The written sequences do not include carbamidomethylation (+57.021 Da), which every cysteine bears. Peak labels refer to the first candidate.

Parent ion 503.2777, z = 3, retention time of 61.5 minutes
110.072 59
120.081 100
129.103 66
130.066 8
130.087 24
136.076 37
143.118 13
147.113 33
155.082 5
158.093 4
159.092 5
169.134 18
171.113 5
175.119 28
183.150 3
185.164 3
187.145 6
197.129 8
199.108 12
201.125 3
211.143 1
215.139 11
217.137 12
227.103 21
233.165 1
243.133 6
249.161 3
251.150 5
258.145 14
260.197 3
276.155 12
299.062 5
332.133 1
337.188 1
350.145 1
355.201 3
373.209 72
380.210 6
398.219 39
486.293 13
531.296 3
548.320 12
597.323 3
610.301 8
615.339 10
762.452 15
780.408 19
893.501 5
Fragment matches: Imm-F = 120.081; y3+ = 373.209; y1-H2O+ = 129.103; Imm-H = 110.072; b3+ = 398.219; y1+ = 147.113; y1-NH3+ = 130.087; int(PE) = 227.103; b7+ = 780.408; y2-H2O+ = 258.145; y4+ = 486.293; int(LG-CO) = 143.118; int(PE-CO) = 199.108; y2+ = 276.155; int(IE-CO) = 215.139; y5+ = 615.339; b5+ = 610.301; y2-NH3++ = 130.066; int(IE) = 243.133; b3-H2O+ = 380.210; int(LH) = 251.150; b8+ = 893.501; int(LG) = 171.113; y3-H2O+ = 355.201; int(LP-CO) = 183.150; y5-H2O+ = 597.323; a2+ = 233.165; int(HPD) = 350.145; int(LP) = 211.143
Interpretation: FLHPDLGIELPEK - high
Modified residues: none
Share of listed intensity explained: 77%

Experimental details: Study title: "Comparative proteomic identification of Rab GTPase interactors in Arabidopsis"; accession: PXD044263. The sample material stems from Arabidopsis thaliana. The sample: strain: Col-0; material: roots; treatment: naphthyl acetic acid; dose: 5 µM; time: 3 days after treatment (17 days growth); medium: 0.3x Murashige and Skoog, 1% sucrose, liquid; extract: anti-GFP co-immunoprecipitation of crosslinked microsomes. Peptides were produced with trypsin as the protease. Instrument = Q Exactive.